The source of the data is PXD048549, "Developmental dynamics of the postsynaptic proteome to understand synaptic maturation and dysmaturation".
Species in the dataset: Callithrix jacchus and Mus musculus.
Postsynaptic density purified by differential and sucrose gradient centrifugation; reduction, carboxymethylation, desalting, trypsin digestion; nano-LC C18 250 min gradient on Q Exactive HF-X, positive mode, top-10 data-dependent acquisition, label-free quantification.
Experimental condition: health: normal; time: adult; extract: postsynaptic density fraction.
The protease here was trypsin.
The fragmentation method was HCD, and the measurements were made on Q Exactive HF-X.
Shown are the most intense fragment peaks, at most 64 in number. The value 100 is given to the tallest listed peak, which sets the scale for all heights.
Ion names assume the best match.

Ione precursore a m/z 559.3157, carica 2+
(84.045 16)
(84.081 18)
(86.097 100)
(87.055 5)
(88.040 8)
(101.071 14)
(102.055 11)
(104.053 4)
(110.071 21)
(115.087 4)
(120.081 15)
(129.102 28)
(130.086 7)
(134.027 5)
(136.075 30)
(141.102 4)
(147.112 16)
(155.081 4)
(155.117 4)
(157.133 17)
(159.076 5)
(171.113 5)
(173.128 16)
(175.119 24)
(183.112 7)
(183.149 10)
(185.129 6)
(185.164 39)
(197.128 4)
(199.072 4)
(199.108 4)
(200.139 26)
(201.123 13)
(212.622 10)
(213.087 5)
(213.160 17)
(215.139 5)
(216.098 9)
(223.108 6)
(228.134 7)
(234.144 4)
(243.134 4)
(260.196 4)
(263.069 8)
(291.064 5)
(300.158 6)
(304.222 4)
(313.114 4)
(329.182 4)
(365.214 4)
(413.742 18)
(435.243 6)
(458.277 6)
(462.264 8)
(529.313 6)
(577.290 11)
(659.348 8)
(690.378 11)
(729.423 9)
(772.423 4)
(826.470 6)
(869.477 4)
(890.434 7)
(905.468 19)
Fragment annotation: [(175.119, "y1"), (462.264, "y4"), (577.290, "y5"), (690.378, "y6"), (905.468, "y8"), (213.160, "b2"), (185.164, "a2"), (329.182, "int. LSQ"), (84.045, "Imm-Q-NH3"), (86.097, "Imm-L/I"), (88.040, "Imm-D"), (101.071, "Imm-Q")]
Possible peptides:
  VLSQLDTSVR | 0.99
Mods: none
Molecular formula: C47H84N14O17
Calculated monoisotopic mass: 1116.6139 Da
Intensity explained: 38%
Bond coverage: 5 of 9
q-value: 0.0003
Protein: Myosin phosphatase Rho interacting protein (MPRIP, A0A5F4VTR4)
Residues: 1880-1889
Neutral mass: 1116.617 Da
Order not shown by the fragments: V1-L2, S3-Q4, T7-V9